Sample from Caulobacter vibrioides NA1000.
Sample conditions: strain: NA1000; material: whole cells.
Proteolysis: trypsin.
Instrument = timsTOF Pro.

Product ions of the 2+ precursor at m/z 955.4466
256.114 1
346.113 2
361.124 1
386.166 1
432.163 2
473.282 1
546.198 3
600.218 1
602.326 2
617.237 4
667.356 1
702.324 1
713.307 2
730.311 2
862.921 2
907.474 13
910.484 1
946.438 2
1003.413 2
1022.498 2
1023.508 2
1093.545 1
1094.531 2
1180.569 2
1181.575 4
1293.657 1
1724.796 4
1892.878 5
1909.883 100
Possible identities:
1) NAC(+57.02)AEALSADPHAENLAR	99%
PTMs: carbamidomethylation on C3
Protein match: Aminopeptidase N (pepN, P37893)
Residues: 675-692
Neutral mass: 1908.879 Da
Ions assigned:
256.114 1 ?
346.113 2 b3
361.124 1 ?
386.166 1 ?
432.163 2 ?
473.282 1 y4
546.198 3 b5
600.218 1 b6-NH3
602.326 2 y5
617.237 4 b6
667.356 1 ?
702.324 1 a7
713.307 2 ?
730.311 2 b7
862.921 2 ?
907.474 13 y8
910.484 1 ?
946.438 2 prec-H2O 2+
1003.413 2 b10
1022.498 2 y9
1023.508 2 ?
1093.545 1 y10
1094.531 2 ?
1180.569 2 y11
1181.575 4 ?
1293.657 1 y12
1724.796 4 y16
1892.878 5 ?
1909.883 100 prec